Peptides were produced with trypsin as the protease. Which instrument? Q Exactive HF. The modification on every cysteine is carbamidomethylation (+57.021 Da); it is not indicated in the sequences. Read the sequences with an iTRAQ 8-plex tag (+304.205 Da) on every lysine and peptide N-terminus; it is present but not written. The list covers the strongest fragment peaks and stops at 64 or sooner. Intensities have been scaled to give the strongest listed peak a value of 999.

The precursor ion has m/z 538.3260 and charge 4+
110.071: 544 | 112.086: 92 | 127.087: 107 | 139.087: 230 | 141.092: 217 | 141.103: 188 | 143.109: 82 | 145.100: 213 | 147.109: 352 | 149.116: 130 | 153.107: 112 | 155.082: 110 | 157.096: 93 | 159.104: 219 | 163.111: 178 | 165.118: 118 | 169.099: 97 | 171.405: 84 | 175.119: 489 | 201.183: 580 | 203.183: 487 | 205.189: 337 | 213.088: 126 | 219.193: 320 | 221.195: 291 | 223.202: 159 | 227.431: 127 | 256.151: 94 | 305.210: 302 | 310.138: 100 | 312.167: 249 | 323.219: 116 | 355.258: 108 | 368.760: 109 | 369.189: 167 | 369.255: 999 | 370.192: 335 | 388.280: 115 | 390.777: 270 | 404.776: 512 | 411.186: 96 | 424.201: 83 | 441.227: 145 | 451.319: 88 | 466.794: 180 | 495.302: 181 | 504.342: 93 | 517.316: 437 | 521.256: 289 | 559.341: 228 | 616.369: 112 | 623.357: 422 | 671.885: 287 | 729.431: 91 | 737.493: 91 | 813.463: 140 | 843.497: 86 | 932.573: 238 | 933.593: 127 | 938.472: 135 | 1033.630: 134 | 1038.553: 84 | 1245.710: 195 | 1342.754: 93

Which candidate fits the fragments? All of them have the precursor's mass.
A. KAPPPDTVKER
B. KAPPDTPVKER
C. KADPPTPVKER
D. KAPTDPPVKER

KAPPDTPVKER (B). Number of matched b and y ions: 7 for A, 12 for B, 10 for C and 9 for D.

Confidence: fairly confident, 90%
Matched peaks:
- y1, 175.119
- y5, 932.573
- y5++, 466.794
- y6, 1033.630
- y6++, 517.316
- y8, 1245.710
- y8++, 623.357
- y9, 1342.754
- y9++, 671.885
- b1++, 369.255
- b2++, 404.776
- b5++, 559.341
- internal-PPD, 310.138
- internal-PPDT, 411.186
- Imm-R-NH3, 112.086
- tag ion, 305.210